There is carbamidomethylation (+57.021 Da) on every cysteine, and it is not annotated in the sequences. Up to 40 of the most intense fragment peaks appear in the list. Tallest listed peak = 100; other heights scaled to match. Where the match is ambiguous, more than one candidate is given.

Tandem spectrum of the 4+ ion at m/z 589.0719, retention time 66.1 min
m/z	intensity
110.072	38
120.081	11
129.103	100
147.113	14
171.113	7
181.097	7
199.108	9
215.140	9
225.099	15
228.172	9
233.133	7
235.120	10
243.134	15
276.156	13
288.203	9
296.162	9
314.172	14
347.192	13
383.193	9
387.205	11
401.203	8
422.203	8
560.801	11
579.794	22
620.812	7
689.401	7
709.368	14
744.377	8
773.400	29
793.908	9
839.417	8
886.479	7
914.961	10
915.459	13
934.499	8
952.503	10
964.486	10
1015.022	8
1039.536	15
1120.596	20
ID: VKPTVNQVETHPHLPQMELR (prob. 90%)
Elemental formula: C103H169N31O30S
Monoisotopic mass: 2352.2372 Da
Precursor error: +9.0 ppm
Matched intensity: 38%
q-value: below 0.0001
Order taken from the database: V1-K2, N6-Q7, E9-H11, P12-H13, P15-E18, L19-R20
Ion assignments: 110.072: imm H, 773.400: y6, 1120.596: y9, 709.368: y18^3+, 915.459: y15^2+ iso1, 560.801: y9^2+, 387.205: y6^2+, 914.961: y15^2+, 964.486: y16^2+, 228.172: b2, 288.203: y2, 793.908: y13^2+, 744.377: y12^2+, 1015.022: y17^2+, 620.812: y10-NH3^2+, 886.479: y7

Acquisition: For digestion, trypsin was used. MS/MS fragmentation: HCD.